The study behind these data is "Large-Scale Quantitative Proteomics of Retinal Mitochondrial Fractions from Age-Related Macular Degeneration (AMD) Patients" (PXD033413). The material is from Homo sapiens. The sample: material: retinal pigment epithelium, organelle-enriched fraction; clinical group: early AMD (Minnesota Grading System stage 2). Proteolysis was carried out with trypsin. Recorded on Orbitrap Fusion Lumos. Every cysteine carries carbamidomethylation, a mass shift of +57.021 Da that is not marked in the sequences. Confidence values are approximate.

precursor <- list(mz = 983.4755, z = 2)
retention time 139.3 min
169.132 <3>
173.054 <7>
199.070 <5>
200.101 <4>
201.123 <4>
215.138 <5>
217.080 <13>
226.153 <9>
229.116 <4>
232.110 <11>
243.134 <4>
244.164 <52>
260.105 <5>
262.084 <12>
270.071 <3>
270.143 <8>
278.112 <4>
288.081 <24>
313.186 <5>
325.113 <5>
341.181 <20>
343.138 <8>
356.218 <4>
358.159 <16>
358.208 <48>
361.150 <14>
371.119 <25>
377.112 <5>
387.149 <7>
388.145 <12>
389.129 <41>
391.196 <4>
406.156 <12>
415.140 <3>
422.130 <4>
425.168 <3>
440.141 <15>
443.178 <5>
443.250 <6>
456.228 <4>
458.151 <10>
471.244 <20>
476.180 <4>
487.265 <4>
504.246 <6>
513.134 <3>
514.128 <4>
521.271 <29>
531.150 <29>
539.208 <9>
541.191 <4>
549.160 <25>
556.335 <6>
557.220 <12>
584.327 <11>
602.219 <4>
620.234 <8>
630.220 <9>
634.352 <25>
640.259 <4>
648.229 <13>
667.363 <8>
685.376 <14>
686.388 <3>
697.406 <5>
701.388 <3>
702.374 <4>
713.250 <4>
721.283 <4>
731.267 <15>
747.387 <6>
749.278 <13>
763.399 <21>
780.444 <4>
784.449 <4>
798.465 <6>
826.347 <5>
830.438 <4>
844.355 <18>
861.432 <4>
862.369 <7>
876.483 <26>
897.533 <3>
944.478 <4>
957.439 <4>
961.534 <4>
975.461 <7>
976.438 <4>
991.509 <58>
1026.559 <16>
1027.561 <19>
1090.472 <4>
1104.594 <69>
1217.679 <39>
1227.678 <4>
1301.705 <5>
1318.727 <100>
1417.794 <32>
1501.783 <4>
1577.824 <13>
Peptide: N(+0.98)GDTCVTLLDLELYNPK (0.99)
PTMs: deamidation on N1 | Formula: C85H136N20O31S | Monoisotopic mass: 1964.9401 Da | Mass error: -1.9 ppm | Bond coverage: 14 of 16 | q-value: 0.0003 | Protein match: Prolow-density lipoprotein receptor-related protein 1 (LRP1, Q07954) | Species: Homo sapiens | Neutral mass: 1964.936 Da | Stretches of unproven order: N1-G2, P16-K17
Identified fragments:
1318.727 → y11
1104.594 → y9
991.509 → y8
244.164 → y2
358.208 → y3
389.129 → b4
1217.679 → y10
1417.794 → y12
521.271 → y4
531.150 → b5-H2O
876.483 → y7
634.352 → y5
371.119 → b4-H2O
549.160 → b5
288.081 → b3
763.399 → y6
341.181 → y3-NH3
471.244 → int. LDLE
844.355 → b8-H2O
358.159 → int. DLE
731.267 → b7-H2O
648.229 → b6
1577.824 → y13
217.080 → int. DT
749.278 → b7
262.084 → int. TC
232.110 → int. CV-CO
226.153 → y2-H2O
630.220 → b6-H2O
620.234 → a6
862.369 → b8
173.054 → b2
443.250 → int. TLLD
504.246 → y4-NH3
377.112 → int. DTC
260.105 → int. CV
199.070 → int. DT-H2O
215.138 → int. TL
1301.705 → y11-NH3
476.180 → int. DTCV
243.134 → int. LE
201.123 → int. VT
957.439 → b9-H2O
721.283 → a7
391.196 → int. LYN
229.116 → int. LD
356.218 → int. LEL
1090.472 → b10
278.112 → int. YN
270.071 → b3-H2O